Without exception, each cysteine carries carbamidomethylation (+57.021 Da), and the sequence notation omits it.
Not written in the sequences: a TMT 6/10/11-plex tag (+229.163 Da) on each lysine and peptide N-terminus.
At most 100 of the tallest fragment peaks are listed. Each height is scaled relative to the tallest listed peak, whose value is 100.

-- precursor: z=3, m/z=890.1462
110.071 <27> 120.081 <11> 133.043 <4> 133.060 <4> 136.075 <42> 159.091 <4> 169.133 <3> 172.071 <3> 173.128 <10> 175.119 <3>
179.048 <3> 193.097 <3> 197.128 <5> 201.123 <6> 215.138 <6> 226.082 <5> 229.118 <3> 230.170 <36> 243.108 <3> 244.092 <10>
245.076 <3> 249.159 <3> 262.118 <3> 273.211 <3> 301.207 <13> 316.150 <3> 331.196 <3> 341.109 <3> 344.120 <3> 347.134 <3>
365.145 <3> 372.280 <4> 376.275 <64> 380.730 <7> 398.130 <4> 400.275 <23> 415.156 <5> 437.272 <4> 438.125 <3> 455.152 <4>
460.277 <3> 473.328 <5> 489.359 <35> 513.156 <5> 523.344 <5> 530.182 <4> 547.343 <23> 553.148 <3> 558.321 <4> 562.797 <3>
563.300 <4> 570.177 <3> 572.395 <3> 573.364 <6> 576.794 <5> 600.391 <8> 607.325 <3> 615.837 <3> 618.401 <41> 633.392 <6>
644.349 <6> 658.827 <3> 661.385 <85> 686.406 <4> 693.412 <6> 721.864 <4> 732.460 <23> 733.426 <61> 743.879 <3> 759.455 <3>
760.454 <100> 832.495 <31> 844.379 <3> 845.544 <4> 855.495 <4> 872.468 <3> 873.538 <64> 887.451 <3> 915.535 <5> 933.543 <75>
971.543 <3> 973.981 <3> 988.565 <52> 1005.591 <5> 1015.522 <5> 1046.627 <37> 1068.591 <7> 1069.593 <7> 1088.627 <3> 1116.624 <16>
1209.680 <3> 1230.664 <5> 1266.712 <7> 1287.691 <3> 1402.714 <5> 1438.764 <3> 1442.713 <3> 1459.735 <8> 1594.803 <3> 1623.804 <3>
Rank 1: AVFNVLDQNGDGYITVDELK
Probability correct: 99%
Theoretical neutral mass: 2667.4161 Da | Mass error: +0.2 ppm | Organism: Mus musculus | Stretches of unproven order: none
Assignments: b5 760.454, b4 661.385, y6 933.543, b6 873.538, y1 376.275, y4 733.426, b7 988.565, immonium Y 136.075, y3 618.401, y7 1046.627, whole tag 230.170, y2 489.359, y5 832.495, b3 547.343, b2 400.275, a5 732.460, b8 1116.624, b1 301.207, immonium F 120.081, DQ internal 244.092, TV-CO internal 173.128, y3-H2O 600.391, b12 1459.735, y9 1266.712, a4 633.392, IT internal 215.138, TV internal 201.123, b11 1402.714, b9 1230.664, y6-H2O 915.535, DQNG internal 415.156, IT-H2O internal 197.128, a6 845.544, a2 372.280, NGDG internal 344.120, b7-NH3 971.543, b12-NH3 1442.713, DE internal 245.076, LD internal 229.118, y8 1209.680, a8 1088.627, b10 1287.691, y11 1438.764, TVD internal 316.150, FN internal 262.118, NG internal 172.071, QN internal 243.108, a1 273.211

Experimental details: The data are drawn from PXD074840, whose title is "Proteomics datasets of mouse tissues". Organism of origin: Mus musculus. Sample details: strain: C57BL/6N; sex: male and female mixed in TMT set. Proteins were digested with trypsin. The spectra come from Orbitrap Exploris 240, and fragmentation was by HCD.